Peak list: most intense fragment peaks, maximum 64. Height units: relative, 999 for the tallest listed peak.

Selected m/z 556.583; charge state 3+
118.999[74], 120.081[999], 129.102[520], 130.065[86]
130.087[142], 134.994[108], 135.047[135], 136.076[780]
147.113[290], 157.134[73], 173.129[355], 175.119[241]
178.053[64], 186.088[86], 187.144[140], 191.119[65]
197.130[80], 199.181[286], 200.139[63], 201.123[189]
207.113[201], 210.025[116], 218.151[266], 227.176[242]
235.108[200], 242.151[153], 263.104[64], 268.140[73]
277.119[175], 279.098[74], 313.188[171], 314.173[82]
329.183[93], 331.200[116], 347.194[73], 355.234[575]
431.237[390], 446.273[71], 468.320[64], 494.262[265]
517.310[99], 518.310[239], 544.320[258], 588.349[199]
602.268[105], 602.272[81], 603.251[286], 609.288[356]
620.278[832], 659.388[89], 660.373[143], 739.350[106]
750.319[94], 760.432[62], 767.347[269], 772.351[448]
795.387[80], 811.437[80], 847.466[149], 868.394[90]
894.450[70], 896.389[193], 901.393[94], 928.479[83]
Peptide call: QRYGDFEYDFEAK
Estimated probability: 99%
Monoisotopic mass: 1666.7264 Da; Matched intensity: 56%; Source protein: Adenylosuccinate synthetase (ADE12, P80210); Protein positions: 180-192; Residues whose order the peaks leave open: Q1-D5
Interpreted peaks: imm F at 120.081 | y_1-H2O at 129.102 | y_1-NH3 at 130.087 | imm Y at 136.076 | y_1 at 147.113 | y_2-H2O at 200.139 | y_2-NH3 at 201.123 | y_2 at 218.151 | internal DF-CO at 235.108 | internal DF at 263.104 | b_2-NH3 at 268.140 | internal FE at 277.119 | internal YD at 279.098 | y_3-H2O at 329.183 | y_3 at 347.194 | y_4 at 494.262 | b_5-H2O at 602.268 | b_5-NH3 at 603.251 | y_5 at 609.288 | b_5 at 620.278 | a_6 at 739.350 | b_6-NH3 at 750.319 | b_6 at 767.347 | y_6 at 772.351 | a_7 at 868.394 | b_7 at 896.389 | y_7 at 901.393

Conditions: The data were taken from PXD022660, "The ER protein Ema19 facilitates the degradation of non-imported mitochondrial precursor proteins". The study covers Chlamydomonas reinhardtii and Saccharomyces cerevisiae. The sample: material: cell lysate; medium: full medium with 2% glucose; extract: GFP-Trap co-immunoprecipitation, on-bead tryptic digest. Digestion enzyme: trypsin. Acquired on Q Exactive HF. Fragments with a clear isotope pattern were recalculated as singly charged ions.